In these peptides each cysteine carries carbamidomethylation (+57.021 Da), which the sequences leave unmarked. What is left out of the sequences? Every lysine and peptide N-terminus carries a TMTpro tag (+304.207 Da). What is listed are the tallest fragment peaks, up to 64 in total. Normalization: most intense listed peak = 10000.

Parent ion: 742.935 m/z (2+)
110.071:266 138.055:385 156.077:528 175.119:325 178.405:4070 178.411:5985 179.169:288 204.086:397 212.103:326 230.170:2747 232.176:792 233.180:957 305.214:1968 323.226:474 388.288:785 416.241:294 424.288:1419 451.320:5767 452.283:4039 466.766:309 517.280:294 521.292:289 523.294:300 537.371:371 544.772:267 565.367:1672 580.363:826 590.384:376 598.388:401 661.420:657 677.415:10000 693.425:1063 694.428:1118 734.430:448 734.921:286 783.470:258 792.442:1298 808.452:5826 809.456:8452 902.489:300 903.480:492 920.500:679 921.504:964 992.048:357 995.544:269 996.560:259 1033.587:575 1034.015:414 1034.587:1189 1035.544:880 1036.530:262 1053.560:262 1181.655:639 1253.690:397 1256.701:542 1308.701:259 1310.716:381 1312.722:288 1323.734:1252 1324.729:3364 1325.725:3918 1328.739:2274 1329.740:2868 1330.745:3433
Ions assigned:
451.320	y1
580.363	y2
677.415	y3
792.442	y4
920.500	y5
1033.587	y6
452.283	b1
565.367	b2
693.425	b3
808.452	b4
902.489	y5-H2O
903.480	y5-NH3
424.288	a1
537.371	a2
305.214	cleaved tag
ID: FIQDPEK
Chance of being right: 99%
Competing matches: n/a
Chemical formula: C56[13C]14H111N11[15N]4O19
Monoisotopic mass: 1483.8532 Da
Intensity explained: 39%
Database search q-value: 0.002
Protein's organism: Homo sapiens
Observed mass: 1483.855 Da

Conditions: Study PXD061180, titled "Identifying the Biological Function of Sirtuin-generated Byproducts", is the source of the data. Source organism: Homo sapiens. The sample: strain: HCT116; material: cell lysate; extract: soluble fraction after 48-58 °C heat gradient; multiplexed treatments: water control, O-acetyl-ADP-ribose, ADP-ribose, nicotinamide, NAD, AMP (1 mM each). The proteins were cleaved with trypsin. Spectra were acquired by HCD fragmentation; the instrument was Orbitrap Fusion Lumos.